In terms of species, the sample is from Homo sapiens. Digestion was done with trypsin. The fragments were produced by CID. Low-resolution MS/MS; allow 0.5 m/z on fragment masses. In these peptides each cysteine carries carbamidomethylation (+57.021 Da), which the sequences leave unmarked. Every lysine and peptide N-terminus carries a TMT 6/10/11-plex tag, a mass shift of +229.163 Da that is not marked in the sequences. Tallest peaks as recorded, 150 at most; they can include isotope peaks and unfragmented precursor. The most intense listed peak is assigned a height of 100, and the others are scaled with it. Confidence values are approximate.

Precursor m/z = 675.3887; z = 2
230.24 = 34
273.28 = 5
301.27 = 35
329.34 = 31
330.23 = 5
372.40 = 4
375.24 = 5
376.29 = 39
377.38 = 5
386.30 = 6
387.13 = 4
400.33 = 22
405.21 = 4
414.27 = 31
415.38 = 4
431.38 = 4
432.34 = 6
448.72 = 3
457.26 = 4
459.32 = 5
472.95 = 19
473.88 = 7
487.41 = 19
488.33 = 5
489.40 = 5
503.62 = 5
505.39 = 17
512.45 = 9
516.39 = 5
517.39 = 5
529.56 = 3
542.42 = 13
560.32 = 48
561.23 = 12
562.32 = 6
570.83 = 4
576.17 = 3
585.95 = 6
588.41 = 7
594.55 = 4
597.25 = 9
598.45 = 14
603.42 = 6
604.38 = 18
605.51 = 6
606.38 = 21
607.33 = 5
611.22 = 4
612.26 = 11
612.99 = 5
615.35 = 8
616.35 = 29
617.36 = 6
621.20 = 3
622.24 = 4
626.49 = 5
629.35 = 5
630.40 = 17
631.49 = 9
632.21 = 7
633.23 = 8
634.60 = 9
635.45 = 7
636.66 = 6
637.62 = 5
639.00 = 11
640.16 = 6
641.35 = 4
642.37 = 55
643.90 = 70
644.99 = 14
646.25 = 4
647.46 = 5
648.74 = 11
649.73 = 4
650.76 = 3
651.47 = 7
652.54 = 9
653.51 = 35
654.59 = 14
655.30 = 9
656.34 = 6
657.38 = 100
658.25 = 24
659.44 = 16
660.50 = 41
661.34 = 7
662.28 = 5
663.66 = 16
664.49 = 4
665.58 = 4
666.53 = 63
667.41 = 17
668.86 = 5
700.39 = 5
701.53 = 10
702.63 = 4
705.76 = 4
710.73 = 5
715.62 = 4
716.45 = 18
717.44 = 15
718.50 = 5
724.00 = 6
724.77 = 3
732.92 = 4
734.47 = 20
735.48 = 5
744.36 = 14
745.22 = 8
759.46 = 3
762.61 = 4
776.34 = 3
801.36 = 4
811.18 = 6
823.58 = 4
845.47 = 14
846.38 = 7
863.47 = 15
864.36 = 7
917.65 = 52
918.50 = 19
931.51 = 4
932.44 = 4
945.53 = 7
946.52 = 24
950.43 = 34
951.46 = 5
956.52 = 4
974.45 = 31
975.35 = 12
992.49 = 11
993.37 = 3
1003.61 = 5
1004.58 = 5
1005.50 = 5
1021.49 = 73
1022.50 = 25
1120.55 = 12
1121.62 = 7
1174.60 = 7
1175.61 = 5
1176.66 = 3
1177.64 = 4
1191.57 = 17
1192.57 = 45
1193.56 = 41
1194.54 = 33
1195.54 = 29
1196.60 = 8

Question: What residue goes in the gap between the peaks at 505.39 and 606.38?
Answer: The gap is 100.99, which matches threonine (T), residue mass 101.05.

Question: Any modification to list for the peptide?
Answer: No modifications to list.

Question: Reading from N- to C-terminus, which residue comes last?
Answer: Lysine, K.

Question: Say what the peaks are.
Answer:
* 376.29 = y1
* 505.39 = y2
* 606.38 = y3
* 734.47 = y4
* 863.47 = y5
* 950.43 = y6
* 1021.49 = y7
* 329.34 = b1
* 400.33 = b2
* 487.41 = b3
* 616.35 = b4
* 744.36 = b5
* 845.47 = b6
* 974.45 = b7
* 956.52 = b7-H2O
* 301.27 = a1
* 459.32 = a3
* 946.52 = a7
* 716.45 = y4-H2O or a5
* 666.53 = precursor-H2O^2
* 377.38 = y1+i
* 607.33 = y3+i
* 617.36 = b4+i
* 735.48 = y4+i
* 745.22 = b5+i
* 864.36 = y5+i
* 951.46 = y6+i
* 975.35 = b7+i
* 1022.50 = y7+i

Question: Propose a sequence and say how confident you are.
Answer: VASEQTEK [firm]

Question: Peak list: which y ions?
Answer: y1, y2, y3, y4, y5, y6 and y7.

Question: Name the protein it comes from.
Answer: Pleckstrin homology domain-containing family O member 2 (PLEKHO2, Q8TD55), residues 418 to 425.

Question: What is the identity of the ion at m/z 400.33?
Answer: The peak at m/z 400.33 comes from b2, that is, the first 2 residues (VA), charge 1+.

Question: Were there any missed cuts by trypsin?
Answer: Missed cleavages: none.